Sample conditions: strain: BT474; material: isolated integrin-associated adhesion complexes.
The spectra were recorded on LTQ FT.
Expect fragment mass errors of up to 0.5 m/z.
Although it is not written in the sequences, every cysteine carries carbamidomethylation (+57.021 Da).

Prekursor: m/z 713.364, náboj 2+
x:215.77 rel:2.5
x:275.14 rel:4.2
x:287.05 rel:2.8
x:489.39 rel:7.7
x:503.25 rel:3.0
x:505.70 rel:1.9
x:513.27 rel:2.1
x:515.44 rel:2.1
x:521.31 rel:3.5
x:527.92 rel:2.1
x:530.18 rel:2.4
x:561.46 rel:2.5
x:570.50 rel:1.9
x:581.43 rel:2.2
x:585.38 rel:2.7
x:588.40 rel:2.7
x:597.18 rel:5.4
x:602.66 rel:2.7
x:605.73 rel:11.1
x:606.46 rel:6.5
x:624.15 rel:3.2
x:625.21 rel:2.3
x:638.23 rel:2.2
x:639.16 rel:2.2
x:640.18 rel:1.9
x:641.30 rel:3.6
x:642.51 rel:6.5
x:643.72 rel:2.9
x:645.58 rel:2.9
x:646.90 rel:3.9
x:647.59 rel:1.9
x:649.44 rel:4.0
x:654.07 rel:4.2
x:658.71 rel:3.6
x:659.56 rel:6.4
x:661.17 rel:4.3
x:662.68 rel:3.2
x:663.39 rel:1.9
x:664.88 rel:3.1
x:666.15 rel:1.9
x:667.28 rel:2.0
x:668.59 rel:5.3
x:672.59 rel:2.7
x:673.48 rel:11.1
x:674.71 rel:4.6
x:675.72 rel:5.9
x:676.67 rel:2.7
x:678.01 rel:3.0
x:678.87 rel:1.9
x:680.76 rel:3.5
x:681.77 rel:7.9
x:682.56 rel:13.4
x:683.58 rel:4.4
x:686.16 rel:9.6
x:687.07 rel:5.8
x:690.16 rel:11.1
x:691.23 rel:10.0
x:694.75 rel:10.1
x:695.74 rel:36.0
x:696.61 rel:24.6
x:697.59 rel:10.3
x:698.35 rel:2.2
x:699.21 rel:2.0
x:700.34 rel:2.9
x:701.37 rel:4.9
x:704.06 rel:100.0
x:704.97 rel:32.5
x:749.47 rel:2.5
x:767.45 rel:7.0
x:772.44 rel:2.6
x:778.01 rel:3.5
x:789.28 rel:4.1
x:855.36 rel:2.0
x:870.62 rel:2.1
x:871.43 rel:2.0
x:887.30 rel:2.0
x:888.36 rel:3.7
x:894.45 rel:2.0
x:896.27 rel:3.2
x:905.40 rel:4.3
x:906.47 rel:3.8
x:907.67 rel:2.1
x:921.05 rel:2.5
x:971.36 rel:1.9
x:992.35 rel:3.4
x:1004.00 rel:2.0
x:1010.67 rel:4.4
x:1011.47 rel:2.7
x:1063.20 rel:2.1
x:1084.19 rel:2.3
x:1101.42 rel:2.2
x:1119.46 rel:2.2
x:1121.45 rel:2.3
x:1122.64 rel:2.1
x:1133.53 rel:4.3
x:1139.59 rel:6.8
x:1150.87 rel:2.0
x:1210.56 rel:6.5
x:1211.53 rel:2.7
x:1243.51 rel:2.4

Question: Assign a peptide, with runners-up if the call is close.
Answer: TNAENEFVTIK(+15.99)K(+15.99)
Reliability: 99%

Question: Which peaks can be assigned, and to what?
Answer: parent-H2O^2 = 704.06 | y10^2 = 605.73 | y6 = 767.45 | y9 = 1139.59 | y10 = 1210.56 | y8 = 1010.67 | b8 = 905.40 | b7-NH3 = 789.28 | b8-NH3 = 888.36 | b6-H2O = 641.30 | y4 = 521.31 | b3 = 287.05 | y10+i = 1211.53 | y8+i = 1011.47 | y6-H2O = 749.47 | b5 = 530.18 | b10-H2O = 1101.42 | b10 = 1119.46 | b5-NH3 = 513.27

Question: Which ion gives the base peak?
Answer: Ion parent-H2O^2 is the peak at m/z 704.06: the whole peptide after loss of water.

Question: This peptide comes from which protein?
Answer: Keratin, type II cytoskeletal 1 (KRT1, P04264), residues 278 to 289.